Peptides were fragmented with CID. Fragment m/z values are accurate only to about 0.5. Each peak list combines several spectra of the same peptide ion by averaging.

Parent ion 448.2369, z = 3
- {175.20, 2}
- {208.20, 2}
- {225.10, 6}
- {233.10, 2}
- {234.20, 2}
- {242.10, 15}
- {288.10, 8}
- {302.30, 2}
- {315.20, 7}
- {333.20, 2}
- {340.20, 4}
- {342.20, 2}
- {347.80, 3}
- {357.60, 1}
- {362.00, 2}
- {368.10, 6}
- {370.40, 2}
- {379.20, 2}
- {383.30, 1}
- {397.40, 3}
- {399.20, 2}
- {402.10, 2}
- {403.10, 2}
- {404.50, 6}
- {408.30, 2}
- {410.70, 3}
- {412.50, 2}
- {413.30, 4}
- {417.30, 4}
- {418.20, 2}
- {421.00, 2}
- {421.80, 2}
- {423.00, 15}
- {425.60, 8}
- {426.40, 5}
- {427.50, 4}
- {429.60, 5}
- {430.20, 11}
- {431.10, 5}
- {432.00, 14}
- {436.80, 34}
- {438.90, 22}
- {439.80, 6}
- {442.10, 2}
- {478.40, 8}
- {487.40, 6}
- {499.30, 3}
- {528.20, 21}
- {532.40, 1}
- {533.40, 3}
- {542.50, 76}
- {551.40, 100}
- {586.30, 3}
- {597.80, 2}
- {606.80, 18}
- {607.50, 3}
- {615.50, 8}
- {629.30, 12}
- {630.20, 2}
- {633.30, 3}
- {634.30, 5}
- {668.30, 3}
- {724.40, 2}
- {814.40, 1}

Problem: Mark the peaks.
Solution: 175.20 = y1 | 225.10 = b2-NH3 | 242.10 = b2 | 288.10 = y2 | 315.20 = y5++ | 379.20 = y6++ | 417.30 = y3 | 423.00 = y7++ | 478.40 = y8-H2O++ | 487.40 = y8++ | 499.30 = b4 | 528.20 = b9++ | 542.50 = y9-H2O++ | 551.40 = y9++ | 586.30 = b5 | 606.80 = y10-NH3++ or y10-H2O++ | 615.50 = y10++ | 629.30 = y5 | 630.20 = y5 isotope

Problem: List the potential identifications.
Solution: LQQESKPDELR (near certain)

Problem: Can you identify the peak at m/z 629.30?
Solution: m/z 629.30 is due to y5, that is, the last 5 residues (PDELR), charge 1+.

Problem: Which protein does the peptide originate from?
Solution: Heat shock protein 78, mitochondrial (hsp78, O74402), residues 336 to 346.